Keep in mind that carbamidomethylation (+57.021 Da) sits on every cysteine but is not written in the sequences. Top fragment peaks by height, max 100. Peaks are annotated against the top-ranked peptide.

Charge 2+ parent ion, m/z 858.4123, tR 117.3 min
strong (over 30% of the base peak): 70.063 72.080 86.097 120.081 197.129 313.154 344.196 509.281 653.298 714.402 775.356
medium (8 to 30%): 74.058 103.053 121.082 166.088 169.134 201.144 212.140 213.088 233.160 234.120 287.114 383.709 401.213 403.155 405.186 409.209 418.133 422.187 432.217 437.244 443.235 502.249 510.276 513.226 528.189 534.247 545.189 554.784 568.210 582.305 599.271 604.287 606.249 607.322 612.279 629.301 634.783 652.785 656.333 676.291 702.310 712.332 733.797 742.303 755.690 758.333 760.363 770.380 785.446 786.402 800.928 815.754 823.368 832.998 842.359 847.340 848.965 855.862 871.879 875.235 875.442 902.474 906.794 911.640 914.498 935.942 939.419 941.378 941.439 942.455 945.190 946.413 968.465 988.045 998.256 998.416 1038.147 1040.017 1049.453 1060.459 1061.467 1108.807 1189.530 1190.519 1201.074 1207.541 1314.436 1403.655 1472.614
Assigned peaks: y(1) +F at 166.09; y(2) +F at 313.15; y(4) +PV at 509.28; y(5) +F at 656.33; y(6) +N at 770.38; y(8) +GN at 941.44; b(6) at 676.29; b(7) +V at 775.36; b(9) +GN at 946.41; b(10) +N at 1060.46; b(11) +F at 1207.54; b(13) +PV at 1403.66; b(5)-H2O at 545.19; b(7)-NH3 at 758.33; b(11)-H2O at 1189.53; b(11)-NH3 at 1190.52; internal FPV at 344.20; imm P at 70.06; imm V at 72.08; imm L/I at 86.10; imm F at 120.08; b(10) iso1 at 1061.47
Assignment: EGNFDIVGNNFPVFF (medium, 75%); or EGNFDLVGNNFPVFF (very low, 25%)
Observed mass: 1714.810 Da

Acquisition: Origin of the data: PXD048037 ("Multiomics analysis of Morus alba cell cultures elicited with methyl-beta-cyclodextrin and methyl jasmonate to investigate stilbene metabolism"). In terms of species, the sample is from Morus alba. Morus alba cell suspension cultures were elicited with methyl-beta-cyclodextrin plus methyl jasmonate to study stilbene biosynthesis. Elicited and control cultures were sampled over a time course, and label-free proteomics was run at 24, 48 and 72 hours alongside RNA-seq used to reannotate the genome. The peptides come from proteins digested with trypsin. Fragmentation: CID; instrument: 6550 iFunnel Q-TOF LC/MS.